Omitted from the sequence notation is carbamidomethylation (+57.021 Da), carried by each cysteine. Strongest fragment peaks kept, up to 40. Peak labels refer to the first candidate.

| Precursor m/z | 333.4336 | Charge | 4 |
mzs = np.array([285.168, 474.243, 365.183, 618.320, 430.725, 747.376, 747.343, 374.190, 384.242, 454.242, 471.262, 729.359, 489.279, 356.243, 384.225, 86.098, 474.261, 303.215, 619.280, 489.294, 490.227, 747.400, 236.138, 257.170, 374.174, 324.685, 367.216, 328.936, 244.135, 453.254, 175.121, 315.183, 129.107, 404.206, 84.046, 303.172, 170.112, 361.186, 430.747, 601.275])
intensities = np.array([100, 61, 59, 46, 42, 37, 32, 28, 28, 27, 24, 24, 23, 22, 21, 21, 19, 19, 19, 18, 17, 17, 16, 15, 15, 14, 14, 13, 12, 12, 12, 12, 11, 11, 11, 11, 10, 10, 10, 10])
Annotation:
| m/z | ion |
|---|---|
| 303.215 | y2 |
| 489.279 | y4 |
| 618.320 | y5 |
| 747.376 | y6 |
| 374.190 | y6++ |
| 430.725 | y7++ |
| 474.243 | y8++ |
| 285.168 | b2 |
| 384.242 | b3 |
| 471.262 | b4 |
| 236.138 | b4++ |
| 729.359 | y6-H2O |
| 365.183 | y6-H2O++ |
| 453.254 | b4-H2O |
| 454.242 | b4-NH3 |
| 257.170 | a2 |
| 356.243 | a3 |
| 86.098 | imm L/I |
Possible sequences:
1. RQVSIEEGERK [very high, 99%]
Modifications: none | Calculated mass: 1329.7001 Da

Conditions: The sample was taken from Homo sapiens. Recorded for this sample: strain: 201B7 induced pluripotent stem cell line (passage 32); material: cell lysate tryptic digest. The proteins had been digested by trypsin. The data come from TripleTOF 5600.